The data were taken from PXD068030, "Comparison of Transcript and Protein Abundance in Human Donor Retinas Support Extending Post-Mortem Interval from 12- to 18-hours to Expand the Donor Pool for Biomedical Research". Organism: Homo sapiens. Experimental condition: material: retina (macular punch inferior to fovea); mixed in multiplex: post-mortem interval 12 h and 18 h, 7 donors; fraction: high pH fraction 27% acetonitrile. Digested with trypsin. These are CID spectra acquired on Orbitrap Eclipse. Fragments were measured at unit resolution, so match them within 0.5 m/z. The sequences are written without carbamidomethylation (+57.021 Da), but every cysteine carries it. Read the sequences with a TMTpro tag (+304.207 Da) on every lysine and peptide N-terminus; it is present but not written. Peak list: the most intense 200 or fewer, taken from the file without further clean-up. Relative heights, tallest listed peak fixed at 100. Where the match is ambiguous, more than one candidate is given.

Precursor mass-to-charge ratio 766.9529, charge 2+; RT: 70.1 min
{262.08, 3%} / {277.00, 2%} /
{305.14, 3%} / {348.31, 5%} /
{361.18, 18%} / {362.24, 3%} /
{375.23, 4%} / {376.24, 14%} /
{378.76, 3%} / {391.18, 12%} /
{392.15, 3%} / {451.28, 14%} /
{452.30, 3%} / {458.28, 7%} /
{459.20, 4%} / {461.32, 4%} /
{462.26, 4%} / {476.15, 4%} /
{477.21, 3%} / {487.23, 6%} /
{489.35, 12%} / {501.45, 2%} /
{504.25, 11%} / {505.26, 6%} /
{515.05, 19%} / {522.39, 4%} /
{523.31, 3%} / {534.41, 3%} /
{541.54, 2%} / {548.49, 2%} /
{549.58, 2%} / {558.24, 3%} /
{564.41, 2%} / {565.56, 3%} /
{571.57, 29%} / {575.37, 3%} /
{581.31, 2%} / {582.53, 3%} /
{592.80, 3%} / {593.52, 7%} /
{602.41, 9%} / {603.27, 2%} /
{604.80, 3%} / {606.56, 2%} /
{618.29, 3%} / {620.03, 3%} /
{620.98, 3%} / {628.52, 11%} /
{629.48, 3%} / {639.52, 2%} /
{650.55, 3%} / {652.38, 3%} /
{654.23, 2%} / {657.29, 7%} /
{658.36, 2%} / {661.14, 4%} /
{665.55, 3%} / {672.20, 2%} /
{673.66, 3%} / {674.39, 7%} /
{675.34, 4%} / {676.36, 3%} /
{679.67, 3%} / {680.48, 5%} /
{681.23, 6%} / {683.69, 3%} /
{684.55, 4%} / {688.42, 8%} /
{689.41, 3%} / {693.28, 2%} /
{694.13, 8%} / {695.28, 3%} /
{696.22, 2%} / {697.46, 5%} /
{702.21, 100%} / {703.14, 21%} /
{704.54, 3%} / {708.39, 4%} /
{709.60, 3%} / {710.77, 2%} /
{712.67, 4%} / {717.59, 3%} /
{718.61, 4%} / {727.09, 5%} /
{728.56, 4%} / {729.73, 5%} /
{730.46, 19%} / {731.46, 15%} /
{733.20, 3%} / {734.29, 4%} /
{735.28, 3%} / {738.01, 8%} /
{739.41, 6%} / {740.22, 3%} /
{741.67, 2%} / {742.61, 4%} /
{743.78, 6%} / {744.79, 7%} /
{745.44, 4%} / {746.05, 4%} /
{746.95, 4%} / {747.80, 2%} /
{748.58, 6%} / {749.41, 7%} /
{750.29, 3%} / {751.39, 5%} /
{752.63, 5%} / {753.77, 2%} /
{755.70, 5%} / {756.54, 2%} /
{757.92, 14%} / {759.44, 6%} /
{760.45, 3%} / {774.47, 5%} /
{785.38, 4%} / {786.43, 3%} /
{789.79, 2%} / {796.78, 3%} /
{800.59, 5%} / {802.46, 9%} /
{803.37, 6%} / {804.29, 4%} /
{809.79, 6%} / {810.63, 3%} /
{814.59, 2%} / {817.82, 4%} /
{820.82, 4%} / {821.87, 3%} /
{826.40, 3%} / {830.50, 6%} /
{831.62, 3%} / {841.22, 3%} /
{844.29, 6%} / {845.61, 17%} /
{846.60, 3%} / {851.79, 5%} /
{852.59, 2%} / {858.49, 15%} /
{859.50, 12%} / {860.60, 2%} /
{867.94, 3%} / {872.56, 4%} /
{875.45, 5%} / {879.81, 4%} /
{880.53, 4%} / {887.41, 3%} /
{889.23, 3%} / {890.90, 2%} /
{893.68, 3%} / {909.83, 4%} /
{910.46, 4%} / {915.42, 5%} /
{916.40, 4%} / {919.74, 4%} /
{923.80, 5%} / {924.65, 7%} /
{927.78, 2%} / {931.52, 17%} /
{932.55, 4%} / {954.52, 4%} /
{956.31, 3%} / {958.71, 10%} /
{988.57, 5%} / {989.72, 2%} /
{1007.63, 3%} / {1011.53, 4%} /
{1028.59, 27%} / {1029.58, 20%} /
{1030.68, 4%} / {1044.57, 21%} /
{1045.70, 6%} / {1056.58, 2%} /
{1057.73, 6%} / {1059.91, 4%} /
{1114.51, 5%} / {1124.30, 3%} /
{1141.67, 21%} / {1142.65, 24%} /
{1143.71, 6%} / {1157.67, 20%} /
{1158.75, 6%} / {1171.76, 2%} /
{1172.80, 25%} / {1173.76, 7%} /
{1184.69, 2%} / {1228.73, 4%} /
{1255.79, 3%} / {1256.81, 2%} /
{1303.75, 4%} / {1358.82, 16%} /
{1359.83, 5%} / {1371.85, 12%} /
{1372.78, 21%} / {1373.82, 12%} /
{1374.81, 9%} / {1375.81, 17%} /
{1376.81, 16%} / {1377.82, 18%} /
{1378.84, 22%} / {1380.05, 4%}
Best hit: AILTAAIVDADR
Confidence: confident
Formula: C61[13C]7H118N16[15N]2O21; Error: +1.2 ppm; Matched intensity: 21%; From protein: Serine/threonine-protein kinase MRCK beta (CDC42BPB, Q9Y5S2); Position in protein: 1242-1253; Measured neutral mass: 1531.891 Da; Residues the ladder does not order: A10-D11
Identified fragments: 348.31 a(1) | 361.18 y(3) | 362.24 y(3) M+1 | 376.24 b(1) | 461.32 a(2) | 476.15 y(4) | 489.35 b(2) | 575.37 y(5) | 602.41 b(3) | 603.27 b(3) M+1 | 688.42 y(6) | 689.41 y(6) M+1 | 757.92 parent-H2O++ | 759.44 y(7) | 760.45 y(7) M+1 | 774.47 b(5) | 830.50 y(8) | 831.62 y(8) M+1 | 845.61 b(6) | 846.60 b(6) M+1 | 931.52 y(9) | 932.55 y(9) M+1 | 958.71 b(7) | 1044.57 y(10) | 1045.70 y(10) M+1 | 1057.73 b(8) | 1157.67 y(11) | 1158.75 y(11) M+1 | 1172.80 b(9) | 1173.76 b(9) M+1 | 1358.82 b(11) | 1359.83 b(11) M+1